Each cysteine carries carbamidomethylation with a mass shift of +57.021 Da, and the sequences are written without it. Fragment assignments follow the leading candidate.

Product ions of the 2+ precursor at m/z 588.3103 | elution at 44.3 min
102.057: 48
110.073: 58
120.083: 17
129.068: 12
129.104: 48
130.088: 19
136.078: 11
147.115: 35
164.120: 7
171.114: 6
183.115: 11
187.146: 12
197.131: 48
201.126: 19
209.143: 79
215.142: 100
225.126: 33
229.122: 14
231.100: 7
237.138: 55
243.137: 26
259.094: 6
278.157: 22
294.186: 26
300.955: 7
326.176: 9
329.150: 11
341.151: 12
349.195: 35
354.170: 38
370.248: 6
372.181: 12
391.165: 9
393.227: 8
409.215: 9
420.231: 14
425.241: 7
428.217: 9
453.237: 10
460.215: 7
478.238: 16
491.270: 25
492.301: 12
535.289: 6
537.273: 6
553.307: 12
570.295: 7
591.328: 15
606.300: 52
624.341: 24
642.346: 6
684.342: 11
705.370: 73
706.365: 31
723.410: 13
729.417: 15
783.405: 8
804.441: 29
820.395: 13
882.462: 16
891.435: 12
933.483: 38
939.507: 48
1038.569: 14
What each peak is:
| m/z | ion |
|---|---|
| 102.057 | a1 |
| 129.104 | y1-H2O |
| 130.088 | y1-NH3 |
| 147.115 | y1 |
| 201.126 | internal EV-CO |
| 215.142 | a2 |
| 225.126 | b2-H2O |
| 229.122 | internal EV |
| 243.137 | b2 |
| 278.157 | y2 |
| 329.150 | internal DAAA |
| 349.195 | y3 |
| 354.170 | b3-H2O |
| 372.181 | b3 |
| 420.231 | y4 |
| 453.237 | b4-H2O |
| 491.270 | y5 |
| 606.300 | y6 |
| 705.370 | y7 |
| 804.441 | y8 |
| 933.483 | y9 |
Candidate: EIEVVDAAAMK, very strong, 99%
Elemental formula: C50H86N12O18S; Mass error: +13.3 ppm; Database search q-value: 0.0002; Protein: Bifunctional protein PyrR (pyrR, A0AAW9JTK8); Organism: Carnobacterium maltaromaticum; Neutral mass: 1174.606 Da; Order not shown by the fragments: E1-I2
Probably co-isolated: HVGVVFQDFK, 2+, precursor 588.32. Ions: b2 237.138, y2 294.186, b4 393.227, y3 409.215, b5 492.301, y4 537.273, y5 684.342, b8 882.462, y8 939.507, y9 1038.569

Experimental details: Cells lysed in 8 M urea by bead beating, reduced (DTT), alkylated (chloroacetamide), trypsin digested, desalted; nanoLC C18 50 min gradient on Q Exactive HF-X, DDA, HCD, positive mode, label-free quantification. Recorded for this sample: material: bacterial cells; medium: meat simulation medium; time: exponential growth phase. Digestion enzyme: trypsin. Acquisition details: instrument Q Exactive HF-X, fragmentation HCD.